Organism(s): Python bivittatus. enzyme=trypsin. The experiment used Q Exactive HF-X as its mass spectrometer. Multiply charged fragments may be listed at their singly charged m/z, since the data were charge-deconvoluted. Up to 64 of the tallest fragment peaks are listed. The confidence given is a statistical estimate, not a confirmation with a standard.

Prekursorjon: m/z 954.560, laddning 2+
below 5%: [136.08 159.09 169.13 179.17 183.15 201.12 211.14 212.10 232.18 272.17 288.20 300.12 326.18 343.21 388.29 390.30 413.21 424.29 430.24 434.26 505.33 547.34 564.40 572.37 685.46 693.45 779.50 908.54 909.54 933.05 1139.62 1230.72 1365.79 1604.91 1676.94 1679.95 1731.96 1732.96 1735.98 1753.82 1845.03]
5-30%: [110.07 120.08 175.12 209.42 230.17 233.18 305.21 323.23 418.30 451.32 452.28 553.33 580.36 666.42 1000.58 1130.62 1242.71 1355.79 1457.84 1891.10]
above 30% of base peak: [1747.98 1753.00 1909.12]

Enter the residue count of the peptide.
Residues: 15.

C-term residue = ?
Arginine, written R.

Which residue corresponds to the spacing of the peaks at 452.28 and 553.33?
The separation is 101.05, consistent with threonine (T) at residue mass 101.05.

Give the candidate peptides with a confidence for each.
[TMTpro]-FTLLESGSLLISPAR [99%]

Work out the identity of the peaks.
imm. F: 120.08
y1: 175.12
cleaved tag: 305.21
y3-17: 326.18
y3: 343.21
y4-17: 413.21
a1: 424.29
y4: 430.24
b1: 452.28
b2: 553.33
b3: 666.42
b4: 779.50
b5: 908.54
y10: 1000.58
b8: 1139.62
y12: 1242.71
y13: 1355.79
b10: 1365.79

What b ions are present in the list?
b1, b2, b3, b4, b5, b8 and b10.

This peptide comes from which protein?
Protein sidekick-2 isoform X1 (SDK2, A0A9F5MUD4), residues 378 to 392.

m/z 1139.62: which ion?
The signal at m/z 1139.62 is annotated b8: the first 8 residues (FTLLESGS), charge 1+.